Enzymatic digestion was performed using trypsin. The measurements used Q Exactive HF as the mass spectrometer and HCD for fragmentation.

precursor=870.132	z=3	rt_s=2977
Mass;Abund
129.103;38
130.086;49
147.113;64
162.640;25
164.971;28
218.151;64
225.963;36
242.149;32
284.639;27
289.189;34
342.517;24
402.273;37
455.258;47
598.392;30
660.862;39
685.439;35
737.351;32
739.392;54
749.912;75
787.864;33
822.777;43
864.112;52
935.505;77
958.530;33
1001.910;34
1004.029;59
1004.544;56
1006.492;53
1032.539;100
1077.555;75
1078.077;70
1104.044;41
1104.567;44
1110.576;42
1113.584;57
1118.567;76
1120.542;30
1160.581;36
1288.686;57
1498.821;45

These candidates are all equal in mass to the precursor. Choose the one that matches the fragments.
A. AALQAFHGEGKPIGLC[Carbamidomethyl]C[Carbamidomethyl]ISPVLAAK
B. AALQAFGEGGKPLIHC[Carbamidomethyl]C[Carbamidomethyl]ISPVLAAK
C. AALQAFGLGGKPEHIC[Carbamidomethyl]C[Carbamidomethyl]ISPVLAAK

A - AALQAFHGEGKPIGLC[Carbamidomethyl]C[Carbamidomethyl]ISPVLAAK.

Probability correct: 0.99
Ion assignments: y1-H2O (129.103), y1-NH3 (130.086), y1 (147.113), y2 (218.151), LQ internal (242.149), y3 (289.189), y4 (402.273), b5 (455.258), y6 (598.392), b13²⁺ (660.862), b7 (739.392), y14²⁺ (749.912), y23³⁺ (822.777), precursor-H2O³⁺ (864.112), y18²⁺ (935.505), y9 (958.530), y19²⁺ (1004.029), y20²⁺ (1077.555), b21²⁺ (1104.044), y21-NH3²⁺ (1104.567), b11 (1110.576), y10 (1118.567), b22²⁺ (1160.581), y12 (1288.686), y14 (1498.821)